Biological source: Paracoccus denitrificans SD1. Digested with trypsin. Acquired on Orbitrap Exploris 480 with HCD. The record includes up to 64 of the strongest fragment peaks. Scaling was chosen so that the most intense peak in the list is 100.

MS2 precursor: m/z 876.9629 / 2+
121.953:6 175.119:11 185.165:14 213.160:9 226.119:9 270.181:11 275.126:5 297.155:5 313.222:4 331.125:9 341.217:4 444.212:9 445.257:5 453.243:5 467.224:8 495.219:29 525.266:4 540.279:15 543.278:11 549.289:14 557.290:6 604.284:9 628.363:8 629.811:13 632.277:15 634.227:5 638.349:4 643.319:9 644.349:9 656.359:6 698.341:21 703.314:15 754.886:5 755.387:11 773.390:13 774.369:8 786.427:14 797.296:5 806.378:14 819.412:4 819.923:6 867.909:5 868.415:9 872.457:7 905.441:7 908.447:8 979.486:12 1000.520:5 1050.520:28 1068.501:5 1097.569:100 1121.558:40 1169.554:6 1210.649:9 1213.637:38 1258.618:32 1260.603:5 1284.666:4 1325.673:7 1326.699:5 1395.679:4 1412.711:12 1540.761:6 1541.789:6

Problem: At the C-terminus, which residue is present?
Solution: Arginine, i.e. R.

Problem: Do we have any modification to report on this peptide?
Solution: The answer is no.

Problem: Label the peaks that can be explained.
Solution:
175.119	y1
185.165	a2
213.160	b2
226.119	int. PQ
270.181	b3
313.222	a4
331.125	int. GASD
341.217	b4
525.266	b6-H2O
540.279	y11-H2O^2
543.278	b6
549.289	y11^2
628.363	a7
638.349	b7-H2O
644.349	y7
656.359	b7
698.341	y14-NH3^2
755.387	y8-H2O
773.390	y8
872.457	y9
1000.520	y10
1097.569	y11
1210.649	y12
1325.673	y13
1395.679	y14-NH3
1412.711	y14
1540.761	y16

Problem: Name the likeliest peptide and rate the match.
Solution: LVGASDLPQVEAQGAAAR
Certainty: firm, 99%

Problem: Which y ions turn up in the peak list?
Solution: y1, y7, y8, y9, y10, y11, y12, y13, y14 and y16.